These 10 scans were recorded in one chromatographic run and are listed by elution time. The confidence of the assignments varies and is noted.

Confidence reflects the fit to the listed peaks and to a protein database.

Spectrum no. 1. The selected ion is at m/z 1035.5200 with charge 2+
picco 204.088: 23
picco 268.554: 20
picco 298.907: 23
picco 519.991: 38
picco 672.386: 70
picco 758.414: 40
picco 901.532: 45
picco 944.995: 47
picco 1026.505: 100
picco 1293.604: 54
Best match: YFEDEELNKTKPIWTR selected as M+1 [tentative]; else YFEDEELN(deam)KTKPIWTR [speculative]
Peak assignments (best match):
  672.386 y(5)
  901.532 y(7)
  1026.505 parent-NH3++

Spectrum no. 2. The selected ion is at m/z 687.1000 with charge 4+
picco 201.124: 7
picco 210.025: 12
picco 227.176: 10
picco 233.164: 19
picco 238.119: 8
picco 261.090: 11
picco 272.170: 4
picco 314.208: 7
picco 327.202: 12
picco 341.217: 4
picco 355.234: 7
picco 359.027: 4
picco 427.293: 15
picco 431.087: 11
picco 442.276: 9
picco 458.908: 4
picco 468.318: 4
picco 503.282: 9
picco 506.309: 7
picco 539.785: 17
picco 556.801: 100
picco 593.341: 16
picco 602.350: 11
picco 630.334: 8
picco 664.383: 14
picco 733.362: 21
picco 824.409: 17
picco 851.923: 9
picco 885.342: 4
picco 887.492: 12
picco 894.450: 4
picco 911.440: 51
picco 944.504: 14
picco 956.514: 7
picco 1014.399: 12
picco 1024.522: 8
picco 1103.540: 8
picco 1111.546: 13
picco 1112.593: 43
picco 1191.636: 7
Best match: NASHKEQVALIGC(cam)GPASISC(cam)ASFLAR selected as M+1 [good]
Source protein: Dihydropyrimidine dehydrogenase [NADP(+)] (dpyd-1, Q18164)
Residues whose order the peaks leave open: N1-V8, A9-L10, G12-G14, P15-A16, F23-R26
Peak assignments:
  355.234 internal ALIG
  506.309 y(4)
  539.785 b(10)++
  593.341 y(5)
  664.383 y(6)
  733.362 b(14)++
  824.409 y(7)
  851.923 b(17)-H2O++
  894.450 b(8)
  911.440 y(8)
  1024.522 y(9)
  1111.546 y(10)
  1191.636 b(11)

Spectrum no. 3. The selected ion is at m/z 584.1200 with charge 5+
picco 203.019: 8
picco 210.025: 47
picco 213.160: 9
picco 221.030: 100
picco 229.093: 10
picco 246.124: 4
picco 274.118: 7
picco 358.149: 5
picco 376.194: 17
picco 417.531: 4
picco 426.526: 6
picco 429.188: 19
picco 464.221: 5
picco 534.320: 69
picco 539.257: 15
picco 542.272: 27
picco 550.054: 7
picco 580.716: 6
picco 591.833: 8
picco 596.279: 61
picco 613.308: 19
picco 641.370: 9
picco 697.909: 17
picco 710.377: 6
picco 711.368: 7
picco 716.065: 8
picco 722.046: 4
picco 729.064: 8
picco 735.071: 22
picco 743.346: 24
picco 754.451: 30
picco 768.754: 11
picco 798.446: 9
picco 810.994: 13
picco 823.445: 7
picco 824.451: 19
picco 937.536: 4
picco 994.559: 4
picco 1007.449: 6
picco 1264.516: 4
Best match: HGYALATGGTDNHLLLVDLRPIGVEGAR selected as M+1 [fair]; else HGYALATGGTDN(deam)HLLLVDLRPIGVEGAR [speculative]
Source protein: Serine hydroxymethyltransferase (mel-32, P50432)
Peak assignments (best match):
  358.149 b(3)
  429.188 b(4)
  534.320 y(10)++
  542.272 b(5)
  591.833 y(11)++
  613.308 b(6)
  641.370 y(12)++
  697.909 y(13)++
  754.451 y(14)++
  798.446 y(8)
  810.994 y(15)++

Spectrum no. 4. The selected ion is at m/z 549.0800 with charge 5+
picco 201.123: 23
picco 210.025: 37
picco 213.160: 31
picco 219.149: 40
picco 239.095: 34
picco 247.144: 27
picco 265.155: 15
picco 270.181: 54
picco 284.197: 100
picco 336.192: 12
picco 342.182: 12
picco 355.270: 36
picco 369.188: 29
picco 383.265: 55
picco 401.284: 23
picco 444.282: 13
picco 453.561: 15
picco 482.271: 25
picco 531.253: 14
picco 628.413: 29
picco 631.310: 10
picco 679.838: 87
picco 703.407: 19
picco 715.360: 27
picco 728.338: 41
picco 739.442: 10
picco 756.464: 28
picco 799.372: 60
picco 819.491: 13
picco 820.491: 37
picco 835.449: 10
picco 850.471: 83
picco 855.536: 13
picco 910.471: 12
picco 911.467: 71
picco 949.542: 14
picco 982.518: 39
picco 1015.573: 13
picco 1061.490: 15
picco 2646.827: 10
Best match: RPDIMDALAQSIAPSIYEHDDVKR selected as M+1 [good]; else RPDIMDALAQ(deam)SIAPSIYEHDDVKR [speculative]
Source protein: DNA replication licensing factor mcm-4 (mcm-4, Q95XQ8)
Residues whose order the peaks leave open: R1-D3, M5-D6, L8-I12, S15-I16, Y17-R24
Peak assignments (best match):
  369.188 b(3)
  453.561 y(11)+++
  482.271 b(4)
  531.253 y(8)++
  631.310 y(10)++
  679.838 y(11)++
  715.360 y(12)++
  728.338 b(6)
  799.372 b(7)
  1061.490 y(8)

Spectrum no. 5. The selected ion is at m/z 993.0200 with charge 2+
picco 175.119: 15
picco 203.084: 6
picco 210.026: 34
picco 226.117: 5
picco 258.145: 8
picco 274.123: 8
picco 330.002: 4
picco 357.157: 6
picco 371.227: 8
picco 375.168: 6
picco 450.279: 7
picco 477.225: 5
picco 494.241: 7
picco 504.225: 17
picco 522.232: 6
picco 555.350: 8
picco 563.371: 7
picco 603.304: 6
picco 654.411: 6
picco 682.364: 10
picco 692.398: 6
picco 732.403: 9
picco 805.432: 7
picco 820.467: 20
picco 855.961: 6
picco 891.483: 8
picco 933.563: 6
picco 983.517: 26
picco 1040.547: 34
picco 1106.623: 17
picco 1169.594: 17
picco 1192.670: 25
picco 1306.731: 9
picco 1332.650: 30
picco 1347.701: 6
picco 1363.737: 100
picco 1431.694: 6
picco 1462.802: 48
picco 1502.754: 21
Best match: MAATFVGNSTAIQELFKR selected as M+1 [firm]
Residues whose order the peaks leave open: M1-A2, S9-A11, F16-K17
Peak assignments:
  175.119 y(1)
  203.084 b(2)
  274.123 b(3)
  357.157 b(4)-H2O
  375.168 b(4)
  450.279 y(3)
  494.241 a(5)
  504.225 b(5)-H2O
  522.232 b(5)
  563.371 y(4)
  603.304 b(6)-H2O
  682.364 y(12)++
  692.398 y(5)
  805.432 y(14)++
  820.467 y(6)
  855.961 y(15)++
  891.483 y(16)++
  933.563 y(7)
  983.517 parent-H2O++
  1192.670 y(10)
  1306.731 y(11)
  1363.737 y(12)
  1462.802 y(13)

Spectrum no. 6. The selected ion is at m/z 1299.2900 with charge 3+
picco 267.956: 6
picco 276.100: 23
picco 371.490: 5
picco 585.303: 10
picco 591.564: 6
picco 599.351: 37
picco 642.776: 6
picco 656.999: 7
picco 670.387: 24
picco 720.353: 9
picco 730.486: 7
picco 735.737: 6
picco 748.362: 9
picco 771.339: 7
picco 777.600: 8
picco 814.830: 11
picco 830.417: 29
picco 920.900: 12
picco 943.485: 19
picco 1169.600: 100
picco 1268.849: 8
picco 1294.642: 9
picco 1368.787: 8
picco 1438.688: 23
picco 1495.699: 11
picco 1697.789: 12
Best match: VVPWNHPIDTESDYDGLFLSN(deam)GPGDPEIC(cam)APLVDR [tentative]; else VVPWNHPIDTESDYDGLFLSNGPGDPEIC(cam)APLVDR selected as M+1 [speculative]
Peak assignments (best match):
  585.303 y(10)++
  599.351 y(5)
  670.387 y(6)
  748.362 y(14)++
  830.417 b(7)
  943.485 y(8)
  1169.600 y(10)
  1438.688 y(13)
  1495.699 y(14)
  1697.789 y(16)

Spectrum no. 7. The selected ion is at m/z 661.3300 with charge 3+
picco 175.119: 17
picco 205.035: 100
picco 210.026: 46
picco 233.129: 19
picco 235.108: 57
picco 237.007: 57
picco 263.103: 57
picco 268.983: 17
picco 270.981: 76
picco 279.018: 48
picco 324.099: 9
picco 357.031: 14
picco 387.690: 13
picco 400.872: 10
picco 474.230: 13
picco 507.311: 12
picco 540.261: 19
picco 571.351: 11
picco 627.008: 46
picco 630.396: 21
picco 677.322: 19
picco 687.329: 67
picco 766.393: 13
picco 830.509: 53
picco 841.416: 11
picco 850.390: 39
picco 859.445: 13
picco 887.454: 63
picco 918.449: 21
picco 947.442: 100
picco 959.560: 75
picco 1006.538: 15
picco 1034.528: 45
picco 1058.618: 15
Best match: DLRYEPLFPYFAYMR selected as M+1 [firm]
Source protein: Isoleucine--tRNA ligase, cytoplasmic (iars-1, Q21926)
Residues whose order the peaks leave open: D1-E5, A12-M14
Peak assignments:
  175.119 y(1)
  387.690 b(6)++
  474.230 y(7)++
  540.261 y(4)
  677.322 b(5)
  687.329 y(5)
  850.390 y(6)
  887.454 b(7)
  947.442 y(7)
  1006.538 a(8)
  1034.528 b(8)

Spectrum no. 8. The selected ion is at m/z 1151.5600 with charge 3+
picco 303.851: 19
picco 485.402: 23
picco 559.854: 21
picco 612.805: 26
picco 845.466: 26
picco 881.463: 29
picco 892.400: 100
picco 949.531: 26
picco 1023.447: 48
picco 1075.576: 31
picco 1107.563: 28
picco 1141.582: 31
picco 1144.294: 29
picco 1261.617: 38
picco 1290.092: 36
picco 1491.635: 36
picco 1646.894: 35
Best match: FTTIEGLLTATKEQLDAQSSFFMGDSAQTGEK selected as M+1 [tentative]
Peak assignments:
  881.463 b(16)++
  892.400 y(9)
  1023.447 y(10)
  1141.582 b(21)++
  1491.635 y(14)
  1646.894 b(15)

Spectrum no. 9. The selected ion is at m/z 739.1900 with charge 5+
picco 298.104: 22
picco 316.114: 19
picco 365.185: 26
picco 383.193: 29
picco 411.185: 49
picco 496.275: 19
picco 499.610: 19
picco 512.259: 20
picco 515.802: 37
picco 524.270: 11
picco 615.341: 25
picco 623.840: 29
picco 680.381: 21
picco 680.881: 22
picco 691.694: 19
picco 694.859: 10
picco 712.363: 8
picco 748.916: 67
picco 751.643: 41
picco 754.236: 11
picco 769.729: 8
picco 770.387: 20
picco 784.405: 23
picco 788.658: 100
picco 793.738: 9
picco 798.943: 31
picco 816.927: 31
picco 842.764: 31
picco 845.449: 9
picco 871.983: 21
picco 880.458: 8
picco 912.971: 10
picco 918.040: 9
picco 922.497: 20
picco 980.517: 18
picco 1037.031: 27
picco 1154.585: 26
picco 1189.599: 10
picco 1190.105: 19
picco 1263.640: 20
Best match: EGELIFGVAHIFASFNDTFVHITDISGRETIVR selected as M+1 [tentative]; else EGELIFGVAHIFASFN(deam)DTFVHITDISGRETIVR [speculative]
Source protein: Small ribosomal subunit protein uS11 (rps-14, P48150)
Peak assignments (best match):
  298.104 b(3)-H2O
  316.114 b(3)
  411.185 b(4)-H2O
  499.610 y(13)+++
  515.802 y(9)++
  524.270 b(5)-H2O
  615.341 y(16)+++
  623.840 y(11)++
  680.381 y(12)++
  680.881 y(12)++ isotope
  691.694 y(18)+++
  748.916 y(13)++
  769.729 y(20)+++
  845.449 b(8)
  871.983 y(15)++
  922.497 y(16)++
  1037.031 y(18)++
  1189.599 y(21)++
  1190.105 y(21)++ isotope

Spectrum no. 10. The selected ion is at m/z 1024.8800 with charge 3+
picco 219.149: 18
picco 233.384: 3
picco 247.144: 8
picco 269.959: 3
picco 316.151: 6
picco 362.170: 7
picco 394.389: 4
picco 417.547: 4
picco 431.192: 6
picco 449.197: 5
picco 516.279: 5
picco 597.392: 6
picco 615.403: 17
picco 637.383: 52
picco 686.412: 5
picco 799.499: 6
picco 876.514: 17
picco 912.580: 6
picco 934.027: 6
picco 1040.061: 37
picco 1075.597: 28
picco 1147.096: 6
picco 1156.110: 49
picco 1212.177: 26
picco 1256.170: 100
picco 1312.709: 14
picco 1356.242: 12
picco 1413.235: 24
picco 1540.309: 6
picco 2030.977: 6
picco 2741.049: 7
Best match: FVDSLSLC(cam)APDDAARVDVLDLIGEVLLR selected as M+1 [good]
Source protein: Cullin-associated NEDD8-dissociated protein 1 (cand-1, G5ED41)
Residues whose order the peaks leave open: F1-V2, L5-C8, P10-D11, A13-D20, G23-R28
Peak assignments:
  219.149 a(2)
  247.144 b(2)
  362.170 b(3)
  431.192 b(4)-H2O
  449.197 b(4)
  686.412 y(6)
  799.499 y(7)
  876.514 y(16)++
  912.580 y(8)
  934.027 y(17)++
  1040.061 y(19)++
  1075.597 y(20)++
  1147.096 y(21)-NH3++
  1413.235 y(26)++

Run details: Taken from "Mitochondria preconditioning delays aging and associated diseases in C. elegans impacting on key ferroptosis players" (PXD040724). The sample was prepared from Caenorhabditis elegans. Sample conditions: material: whole worms; extract: tryptic digest of worm lysate. Proteolysis: trypsin. Instrument | Q Exactive.